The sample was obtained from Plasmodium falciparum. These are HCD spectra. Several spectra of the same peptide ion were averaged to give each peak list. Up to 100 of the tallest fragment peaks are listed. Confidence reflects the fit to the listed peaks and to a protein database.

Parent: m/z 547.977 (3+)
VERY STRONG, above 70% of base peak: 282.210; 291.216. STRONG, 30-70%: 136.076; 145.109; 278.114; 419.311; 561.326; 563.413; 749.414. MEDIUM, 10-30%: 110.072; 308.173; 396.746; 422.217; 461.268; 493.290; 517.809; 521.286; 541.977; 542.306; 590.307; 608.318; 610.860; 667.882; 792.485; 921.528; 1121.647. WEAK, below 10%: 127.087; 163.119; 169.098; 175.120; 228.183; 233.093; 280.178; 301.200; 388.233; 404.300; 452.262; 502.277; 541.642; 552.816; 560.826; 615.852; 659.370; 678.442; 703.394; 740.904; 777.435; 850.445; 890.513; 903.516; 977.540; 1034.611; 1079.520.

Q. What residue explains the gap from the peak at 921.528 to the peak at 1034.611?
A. The gap amounts to 113.083; the matching residue is leucine or isoleucine (L/I) at residue mass 113.084.

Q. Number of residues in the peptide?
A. It has 10 residues.

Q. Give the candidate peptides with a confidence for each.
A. (+144.10)-YNVSIENDK(+144.10)K(+144.10) (prob. 0.99)

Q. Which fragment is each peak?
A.
282.210 → y2 2+
291.216 → y1
145.109 → cleaved tag
563.413 → y2
561.326 → y7 2+
136.076 → imm(Y)
521.286 → b3
422.217 → b2
396.746 → y4 2+
667.882 → y9 2+
542.306 → p-NH3 3+
610.860 → y8 2+
590.307 → b4-H2O
308.173 → b1
608.318 → b4
493.290 → a3
921.528 → y5
461.268 → y5 2+
792.485 → y4
1121.647 → y7
517.809 → y6 2+
541.977 → p-H2O 3+
280.178 → a1
388.233 → y4-NH3 2+
703.394 → b5-H2O
1079.520 → b8
678.442 → y3
1034.611 → y6
659.370 → y9-NH3 2+
850.445 → b6
903.516 → y5-H2O
552.816 → y7-NH3 2+
452.262 → y5-H2O 2+
502.277 → internal NDK(+144.10)

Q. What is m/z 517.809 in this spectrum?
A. What appears at m/z 517.809 is y6 2+, namely the last 6 residues (IENDKK), charge 2+.

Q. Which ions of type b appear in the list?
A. b1, b2, b3, b4, b6 and b8.

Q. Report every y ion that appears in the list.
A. y1, y2, y3, y4, y5, y6, y7, y8 and y9.